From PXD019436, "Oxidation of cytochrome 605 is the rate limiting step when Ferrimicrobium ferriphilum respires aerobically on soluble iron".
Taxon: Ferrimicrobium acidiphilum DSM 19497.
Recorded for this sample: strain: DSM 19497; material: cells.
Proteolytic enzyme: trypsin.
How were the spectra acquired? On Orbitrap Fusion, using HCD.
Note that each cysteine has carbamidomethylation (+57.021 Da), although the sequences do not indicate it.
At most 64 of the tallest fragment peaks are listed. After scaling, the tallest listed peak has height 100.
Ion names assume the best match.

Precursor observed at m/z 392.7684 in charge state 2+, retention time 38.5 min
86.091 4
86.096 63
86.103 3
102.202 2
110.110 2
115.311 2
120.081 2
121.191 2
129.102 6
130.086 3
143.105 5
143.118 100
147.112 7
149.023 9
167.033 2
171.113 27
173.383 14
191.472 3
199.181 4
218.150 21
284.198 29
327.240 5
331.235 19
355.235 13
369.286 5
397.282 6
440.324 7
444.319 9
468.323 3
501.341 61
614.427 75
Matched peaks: 147.112 y1 +K, 218.150 y2 +A, 331.235 y3 +L, 444.319 y4 +I, 501.341 y5 +G, 614.427 y6 +L, 171.113 b2 +GL, 284.198 b3 +L, 129.102 y1-H2O, 130.086 y1-NH3, 143.118 a2, 355.235 GILA internal, 397.282 LLGI internal, 86.096 imm(L/I)
Proposed peptide: GLLGILAK
Estimated confidence: high
Mods: none; Elemental formula: C37H69N9O9; Calculated monoisotopic mass: 783.5218 Da; Mass error: +0.5 ppm; Matched intensity: 86%; Bonds covered: 6 of 7; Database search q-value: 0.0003; Protein's organism: Ferrimicrobium acidiphilum; Measured neutral mass: 783.522 Da